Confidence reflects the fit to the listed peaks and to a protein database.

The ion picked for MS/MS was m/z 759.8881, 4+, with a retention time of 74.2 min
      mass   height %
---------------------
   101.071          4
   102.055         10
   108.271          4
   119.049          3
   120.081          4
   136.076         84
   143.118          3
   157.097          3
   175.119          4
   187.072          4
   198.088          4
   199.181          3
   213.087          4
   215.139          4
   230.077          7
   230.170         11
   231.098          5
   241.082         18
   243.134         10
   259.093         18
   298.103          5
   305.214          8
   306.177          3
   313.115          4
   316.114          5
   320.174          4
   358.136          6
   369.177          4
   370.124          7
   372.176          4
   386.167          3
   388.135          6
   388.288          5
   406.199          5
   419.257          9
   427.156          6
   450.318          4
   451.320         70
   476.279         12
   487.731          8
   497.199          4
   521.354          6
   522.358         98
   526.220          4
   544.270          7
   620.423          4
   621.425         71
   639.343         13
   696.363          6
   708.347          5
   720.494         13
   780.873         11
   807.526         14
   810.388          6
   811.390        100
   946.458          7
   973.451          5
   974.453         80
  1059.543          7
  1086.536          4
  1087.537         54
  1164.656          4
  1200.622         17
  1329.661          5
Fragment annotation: y1 at 451.320, y2 at 522.358, y3 at 621.425, y4 at 720.494, y5 at 807.526, y8 at 1164.656, b1 at 419.257, b2 at 476.279, b3 at 639.343, b4 at 696.363, b5 at 811.390, b6 at 974.453, b7 at 1087.537, b8 at 1200.622, b9 at 1329.661, a6 at 946.458, a7 at 1059.543, int(GV) at 157.097, int(EG) at 187.072, int(IE-CO) at 215.139, int(ND) at 230.077, int(EE-CO) at 231.098, int(EE-H2O) at 241.082, int(IE) at 243.134, int(EE) at 259.093, int(EEG-H2O) at 298.103, int(EEG) at 316.114, int(NDQ) at 358.136, int(EEE-H2O) at 370.124, int(IEE) at 372.176, int(GVND) at 386.167, int(EEE) at 388.135, imm(Q) at 101.071, imm(E) at 102.055, imm(Y) at 136.076, intact tag at 305.214
Assignment: [+304.2071]-NGYGDYLIEEEEGVNDQSVVAK[+304.2071] - high
PTMs: a TMTpro tag on the N-terminus and a TMTpro tag on K22; Calculated monoisotopic mass: 3035.5221 Da; Precursor mass error: +0.4 ppm

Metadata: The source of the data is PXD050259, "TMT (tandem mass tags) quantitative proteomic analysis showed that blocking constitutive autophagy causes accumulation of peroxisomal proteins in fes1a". Sample species: Arabidopsis thaliana. Sample details: material: seedlings; medium: MS solid medium. The digestion used trypsin. The mass spectrometer used was Q Exactive HF, with HCD as the fragmentation method.